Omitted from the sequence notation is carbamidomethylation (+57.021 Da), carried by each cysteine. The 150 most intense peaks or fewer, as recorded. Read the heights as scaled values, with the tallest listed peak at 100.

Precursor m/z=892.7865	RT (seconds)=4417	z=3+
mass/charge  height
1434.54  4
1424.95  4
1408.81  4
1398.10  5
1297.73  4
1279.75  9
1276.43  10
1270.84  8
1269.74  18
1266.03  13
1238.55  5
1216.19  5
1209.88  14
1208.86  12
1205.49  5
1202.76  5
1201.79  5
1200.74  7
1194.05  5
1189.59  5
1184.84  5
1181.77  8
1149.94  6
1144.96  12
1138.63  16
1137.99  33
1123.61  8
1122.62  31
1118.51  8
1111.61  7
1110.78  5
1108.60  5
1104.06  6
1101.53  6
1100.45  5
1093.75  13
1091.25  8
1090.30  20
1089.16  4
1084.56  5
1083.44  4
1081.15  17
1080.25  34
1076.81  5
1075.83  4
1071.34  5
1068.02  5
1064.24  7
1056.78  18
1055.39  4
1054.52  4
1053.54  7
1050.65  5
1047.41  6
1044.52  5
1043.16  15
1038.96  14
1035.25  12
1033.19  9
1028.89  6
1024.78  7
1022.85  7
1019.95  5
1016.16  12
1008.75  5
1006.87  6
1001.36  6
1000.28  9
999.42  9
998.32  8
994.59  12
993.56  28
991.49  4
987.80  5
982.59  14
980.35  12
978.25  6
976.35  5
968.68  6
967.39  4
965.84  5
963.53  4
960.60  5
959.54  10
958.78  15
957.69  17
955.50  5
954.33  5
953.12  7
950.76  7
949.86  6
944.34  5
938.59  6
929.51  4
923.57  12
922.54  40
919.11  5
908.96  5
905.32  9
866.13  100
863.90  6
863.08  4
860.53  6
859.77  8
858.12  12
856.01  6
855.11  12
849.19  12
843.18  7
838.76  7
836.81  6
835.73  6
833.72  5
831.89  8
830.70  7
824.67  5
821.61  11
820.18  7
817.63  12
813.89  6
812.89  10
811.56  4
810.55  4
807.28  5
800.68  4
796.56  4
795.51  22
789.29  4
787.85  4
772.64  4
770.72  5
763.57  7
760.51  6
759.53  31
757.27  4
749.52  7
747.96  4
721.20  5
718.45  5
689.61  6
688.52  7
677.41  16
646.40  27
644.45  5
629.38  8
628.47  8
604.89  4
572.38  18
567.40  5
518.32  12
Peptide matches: {"SYKPIVEYIDAQFEAYLQEELK": "99%"}
Elemental formula: C125H186N26O39 | Precursor error: +0.2 ppm | Intensity explained: 27% | Bond coverage: 13 of 21 | Protein: Septin-11 (Septin11, B3GNI6) | Location: 113-134 | Precursor neutral mass: 2675.338 Da
Fragment annotation:
- y4, 518.32
- b5-17, 572.38
- y5-17, 629.38
- y5, 646.40
- b6, 688.52
- y6, 759.53
- y6 iso1, 760.51
- b7, 817.63
- y14^2, 849.19
- y7, 922.54
- y7 iso1, 923.57
- y8, 993.56
- y8 iso1, 994.59
- b17^2, 1016.16
- b18^2, 1080.25
- b9, 1093.75
- y9, 1122.62
- y9 iso1, 1123.61
- b19^2, 1144.96
- y10, 1269.74
- y10 iso1, 1270.84
- b11, 1279.75

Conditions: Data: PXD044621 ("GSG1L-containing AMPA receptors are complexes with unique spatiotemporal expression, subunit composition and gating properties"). The sample was obtained from Rattus norvegicus. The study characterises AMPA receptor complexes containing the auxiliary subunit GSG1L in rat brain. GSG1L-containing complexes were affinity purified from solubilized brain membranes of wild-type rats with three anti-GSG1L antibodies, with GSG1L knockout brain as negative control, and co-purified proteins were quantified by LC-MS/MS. Cleavage enzyme: trypsin. What were the spectra measured on? LTQ Orbitrap Elite. Low-resolution MS/MS; allow 0.5 m/z on fragment masses.